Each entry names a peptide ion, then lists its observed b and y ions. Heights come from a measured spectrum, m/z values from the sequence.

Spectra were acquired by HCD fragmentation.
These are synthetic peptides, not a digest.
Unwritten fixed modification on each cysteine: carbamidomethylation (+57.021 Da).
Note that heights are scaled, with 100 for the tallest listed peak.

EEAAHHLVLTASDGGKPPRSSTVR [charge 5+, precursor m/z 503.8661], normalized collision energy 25
[
{175.119, 3} (y1)
{259.092, 11} (b2)
{300.507, 3} (y8+++)
{338.146, 2} (b6++)
{343.205, 2} (y9+++)
{362.212, 2} (y10+++)
{381.219, 100} (y11+++)
{394.688, 3} (b7++)
{419.562, 7} (y12+++)
{444.222, 6} (b8++)
{448.572, 14} (y13+++)
{450.257, 85} (y8++)
{472.251, 17} (y14+++)
{505.934, 60} (y15+++)
{542.815, 9} (y10++)
{543.629, 85} (y16+++)
{551.288, 3} (b10++)
{571.325, 19} (y11++)
{576.651, 23} (y17+++)
{586.807, 3} (b11++)
{614.346, 7} (y18+++)
{628.839, 17} (y12++)
{660.032, 3} (y19+++)
{672.355, 20} (y13++)
{675.284, 4} (b6)
{687.836, 3} (b13++)
{707.873, 18} (y14++)
{758.397, 12} (y15++)
{788.369, 3} (b7)
{814.939, 3} (y16++)
]

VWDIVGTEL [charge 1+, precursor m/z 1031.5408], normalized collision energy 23
[
{261.145, 2} (y2)
{286.155, 8} (b2)
{362.192, 2} (y3)
{401.182, 44} (b3)
{419.214, 4} (y4)
{514.266, 94} (b4)
{518.282, 55} (y5)
{613.334, 100} (b5)
{631.366, 15} (y6)
{670.356, 25} (b6)
{746.393, 9} (y7)
{771.404, 44} (b7)
{900.446, 64} (b8)
{932.472, 1} (y8)
]

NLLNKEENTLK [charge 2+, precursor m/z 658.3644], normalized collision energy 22
[
{147.113, 31} (y1)
{228.134, 68} (b2)
{260.197, 12} (y2)
{341.218, 44} (b3)
{361.245, 7} (y3)
{455.261, 14} (b4)
{475.287, 19} (y4)
{488.259, 15} (y8++)
{528.770, 13} (b9++)
{544.801, 100} (y9++)
{583.356, 5} (b5)
{585.312, 5} (b10++)
{601.343, 30} (y10++)
{604.330, 16} (y5)
{712.399, 12} (b6)
{733.373, 36} (y6)
{841.441, 13} (b7)
{861.468, 28} (y7)
{955.484, 10} (b8)
{975.511, 91} (y8)
{1056.532, 13} (b9)
{1088.595, 53} (y9)
{1169.616, 19} (b10)
]

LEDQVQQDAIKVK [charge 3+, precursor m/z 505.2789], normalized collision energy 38
[
{147.113, 56} (y1)
{243.134, 100} (b2)
{246.181, 70} (y2)
{279.702, 4} (y5++)
{337.216, 4} (y6++)
{358.161, 30} (b3)
{374.276, 97} (y3)
{401.245, 1} (y7++)
{465.274, 2} (y8++)
{486.219, 52} (b4)
{487.360, 44} (y4)
{514.809, 5} (y9++)
{558.397, 47} (y5)
{585.288, 18} (b5)
{636.351, 4} (y11++)
{673.424, 57} (y6)
{684.362, 2} (b12++)
{700.873, 1} (y12++)
{713.346, 2} (b6)
{801.483, 48} (y7)
{929.541, 36} (y8)
{1028.610, 22} (y9)
]

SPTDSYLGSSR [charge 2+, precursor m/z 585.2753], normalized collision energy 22
[
{175.119, 6} (y1)
{185.092, 48} (b2)
{262.151, 10} (y2)
{286.140, 16} (b3)
{349.183, 14} (y3)
{401.167, 34} (b4)
{406.204, 87} (y4)
{488.199, 21} (b5)
{493.233, 38} (y9++)
{519.289, 58} (y5)
{541.759, 100} (y10++)
{651.262, 19} (b6)
{682.352, 40} (y6)
{764.346, 28} (b7)
{769.384, 56} (y7)
{821.368, 7} (b8)
{884.411, 46} (y8)
{985.458, 69} (y9)
]

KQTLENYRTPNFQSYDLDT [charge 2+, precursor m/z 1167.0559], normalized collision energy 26
[
{235.092, 1} (y2)
{257.161, 5} (b2)
{348.177, 2} (y3)
{358.208, 3} (b3)
{463.203, 2} (y4)
{471.293, 4} (b4)
{600.335, 6} (b5)
{626.267, 2} (y5)
{713.299, 3} (y6)
{714.378, 3} (b6)
{746.881, 2} (b12++)
{810.910, 17} (b13++)
{841.357, 4} (y7)
{854.426, 14} (b14++)
{877.441, 4} (b7)
{935.958, 18} (b15++)
{988.426, 2} (y8)
{993.471, 70} (b16++)
{1033.542, 8} (b8)
{1050.013, 43} (b17++)
{1103.008, 6} (y18++)
{1107.527, 100} (b18++)
{1134.590, 12} (b9)
{1199.521, 7} (y10)
{1300.569, 2} (y11)
{1345.686, 2} (b11)
{1456.670, 1} (y12)
{1492.754, 1} (b12)
]

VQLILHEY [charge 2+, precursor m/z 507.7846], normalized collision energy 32
[
{182.081, 55} (y1)
{228.134, 88} (b2)
{337.679, 7} (y5++)
{341.218, 14} (b3)
{448.183, 100} (y3)
{561.267, 43} (y4)
{674.351, 29} (y5)
{787.435, 83} (y6)
{915.493, 7} (y7)
]

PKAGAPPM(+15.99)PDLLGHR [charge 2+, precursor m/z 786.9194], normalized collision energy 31
[
{175.119, 19} (y1)
{226.155, 33} (b2)
{297.192, 13} (b3)
{354.214, 6} (b4)
{369.199, 4} (y3)
{425.251, 58} (b5)
{522.303, 7} (b6)
{526.271, 7} (y9++)
{574.798, 100} (y10++)
{595.367, 14} (y5)
{674.346, 8} (y13++)
{738.393, 9} (y14++)
{766.392, 3} (b8)
{807.447, 18} (y7)
{978.471, 4} (b10)
{1051.535, 14} (y9)
{1148.588, 84} (y10)
{1219.625, 4} (y11)
{1276.647, 12} (y12)
{1347.684, 18} (y13)
]

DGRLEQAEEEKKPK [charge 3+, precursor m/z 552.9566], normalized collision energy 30
[
{147.113, 12} (y1)
{173.056, 2} (b2)
{244.166, 64} (y2)
{250.681, 16} (y4++)
{286.145, 7} (b5++)
{315.203, 17} (y5++)
{329.157, 9} (b3)
{350.175, 45} (b6++)
{372.261, 26} (y3)
{379.724, 31} (y6++)
{385.693, 40} (b7++)
{442.241, 7} (b4)
{444.245, 27} (y7++)
{450.215, 20} (b8++)
{479.764, 24} (y8++)
{500.355, 33} (y4)
{514.736, 8} (b9++)
{543.793, 13} (y9++)
{571.283, 61} (b5)
{579.257, 4} (b10++)
{608.314, 4} (y10++)
{629.398, 38} (y5)
{643.305, 4} (b11++)
{664.856, 8} (y11++)
{699.342, 68} (b6)
{707.352, 100} (b12++)
{755.878, 17} (b13++)
{758.441, 61} (y6)
{770.379, 66} (b7)
{887.483, 31} (y7)
{899.422, 39} (b8)
{958.520, 17} (y8)
{1028.464, 17} (b9)
{1157.507, 15} (b10)
{1285.602, 3} (b11)
]

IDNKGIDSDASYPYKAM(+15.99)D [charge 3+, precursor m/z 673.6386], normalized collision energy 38
[
{134.045, 11} (y1)
{229.118, 21} (b2)
{281.080, 13} (y2)
{343.161, 10} (b3)
{352.117, 15} (y3)
{370.668, 47} (y6++)
{378.698, 6} (b7++)
{471.256, 8} (b4)
{479.727, 5} (b9++)
{480.212, 50} (y4)
{528.278, 22} (b5)
{641.362, 14} (b6)
{643.276, 42} (y5)
{740.328, 100} (y6)
{756.389, 12} (b7)
{843.421, 5} (b8)
{903.392, 7} (y7)
{958.448, 17} (b9)
{1116.517, 4} (b11)
]

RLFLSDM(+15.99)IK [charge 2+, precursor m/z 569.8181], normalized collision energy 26
[
{147.113, 61} (y1)
{260.197, 26} (y2)
{270.192, 2} (b2)
{366.706, 2} (b6++)
{407.232, 56} (y3)
{417.261, 6} (b3)
{440.223, 22} (b7++)
{496.765, 1} (b8++)
{522.259, 6} (y4)
{530.345, 20} (b4)
{609.291, 7} (y5)
{617.377, 10} (b5)
{722.375, 2} (y6)
{732.404, 100} (b6)
{869.444, 6} (y7)
{879.439, 62} (b7)
{982.528, 9} (y8)
{992.523, 60} (b8)
]